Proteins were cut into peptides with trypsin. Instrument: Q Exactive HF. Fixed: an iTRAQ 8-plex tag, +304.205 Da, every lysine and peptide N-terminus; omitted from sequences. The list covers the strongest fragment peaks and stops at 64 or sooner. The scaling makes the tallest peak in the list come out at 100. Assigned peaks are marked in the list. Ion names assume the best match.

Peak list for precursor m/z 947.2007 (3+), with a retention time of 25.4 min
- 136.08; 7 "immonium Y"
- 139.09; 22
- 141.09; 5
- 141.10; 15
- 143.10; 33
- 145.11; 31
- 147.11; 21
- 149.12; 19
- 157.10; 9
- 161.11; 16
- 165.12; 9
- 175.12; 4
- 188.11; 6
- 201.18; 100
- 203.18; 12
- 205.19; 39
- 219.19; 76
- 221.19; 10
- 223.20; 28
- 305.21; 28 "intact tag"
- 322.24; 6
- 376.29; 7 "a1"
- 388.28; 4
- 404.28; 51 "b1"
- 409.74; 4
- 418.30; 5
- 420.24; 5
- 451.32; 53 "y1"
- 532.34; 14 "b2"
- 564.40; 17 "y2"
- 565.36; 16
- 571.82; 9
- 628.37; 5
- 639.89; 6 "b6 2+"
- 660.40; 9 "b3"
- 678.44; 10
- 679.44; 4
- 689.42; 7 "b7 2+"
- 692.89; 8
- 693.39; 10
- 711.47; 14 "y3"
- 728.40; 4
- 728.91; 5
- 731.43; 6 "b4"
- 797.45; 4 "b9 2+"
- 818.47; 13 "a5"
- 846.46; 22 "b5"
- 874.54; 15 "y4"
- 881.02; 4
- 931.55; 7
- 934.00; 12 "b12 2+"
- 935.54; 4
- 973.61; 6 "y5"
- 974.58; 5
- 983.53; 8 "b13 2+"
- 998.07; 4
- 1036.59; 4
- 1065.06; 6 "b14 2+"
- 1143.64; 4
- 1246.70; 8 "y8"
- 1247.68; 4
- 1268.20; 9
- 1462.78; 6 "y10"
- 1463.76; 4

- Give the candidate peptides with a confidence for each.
  VQQADKVSEGSEVYFLK
Match probability: 99%

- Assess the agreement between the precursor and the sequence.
  Computed m/z 947.2038, giving -3.3 ppm error.

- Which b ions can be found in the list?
  b1, b2, b3, b4, b5, b6, b7, b9, b12, b13 and b14.

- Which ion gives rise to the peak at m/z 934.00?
  At m/z 934.00: b12 2+, corresponding to the first 12 residues (VQQADKVSEGSE), charge 2+.